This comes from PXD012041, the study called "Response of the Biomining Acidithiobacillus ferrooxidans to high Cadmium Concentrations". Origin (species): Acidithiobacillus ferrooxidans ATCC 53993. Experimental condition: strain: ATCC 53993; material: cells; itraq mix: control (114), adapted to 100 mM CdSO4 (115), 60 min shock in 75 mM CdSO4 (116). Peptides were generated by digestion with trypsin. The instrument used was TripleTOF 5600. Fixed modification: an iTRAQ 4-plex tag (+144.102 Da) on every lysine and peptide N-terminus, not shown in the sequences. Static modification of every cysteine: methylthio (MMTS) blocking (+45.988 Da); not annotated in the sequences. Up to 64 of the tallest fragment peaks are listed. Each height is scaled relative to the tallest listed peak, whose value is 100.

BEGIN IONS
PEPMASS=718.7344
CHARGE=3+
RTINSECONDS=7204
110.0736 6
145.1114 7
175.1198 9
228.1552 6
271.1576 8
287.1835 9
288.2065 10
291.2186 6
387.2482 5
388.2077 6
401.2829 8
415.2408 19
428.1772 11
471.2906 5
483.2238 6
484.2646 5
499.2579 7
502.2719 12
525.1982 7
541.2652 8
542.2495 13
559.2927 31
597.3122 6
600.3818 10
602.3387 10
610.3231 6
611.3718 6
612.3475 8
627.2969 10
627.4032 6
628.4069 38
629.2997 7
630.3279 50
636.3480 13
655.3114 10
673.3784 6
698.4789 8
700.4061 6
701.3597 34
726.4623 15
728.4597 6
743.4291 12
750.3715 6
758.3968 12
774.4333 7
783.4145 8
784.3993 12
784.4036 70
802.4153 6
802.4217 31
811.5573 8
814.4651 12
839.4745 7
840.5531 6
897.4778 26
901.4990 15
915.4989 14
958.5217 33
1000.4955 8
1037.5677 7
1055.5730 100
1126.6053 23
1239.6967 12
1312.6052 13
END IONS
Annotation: 175.1198 = y1 | 287.1835 = b2 | 288.2065 = y2 | 387.2482 = a3 | 401.2829 = y3 | 415.2408 = b3 | 428.1772 = PGSAD internal | 484.2646 = b4-H2O | 502.2719 = b4 | 559.2927 = b5 | 611.3718 = y5-NH3 | 628.4069 = y5 | 630.3279 = b6 | 701.3597 = b7 | 743.4291 = y6 | 784.4036 = b8-H2O | 802.4153 = b8 | 814.4651 = y7 | 897.4778 = b9-H2O | 901.4990 = y8 | 915.4989 = b9 | 958.5217 = y9 | 1037.5677 = y10-H2O | 1055.5730 = y10 | 1126.6053 = y11 | 1239.6967 = y12
Peptide matches:
1. AAQSGAATLIAPGSADNILLR (secure)
Formula: C90[13C]3H160N27[15N]O30
Theoretical neutral mass: 2153.1926 Da
Mass error: -5.2 ppm
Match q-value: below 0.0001
Taxon: Acidithiobacillus ferrooxidans
Residues the ladder does not order: A1-A2, N17-I18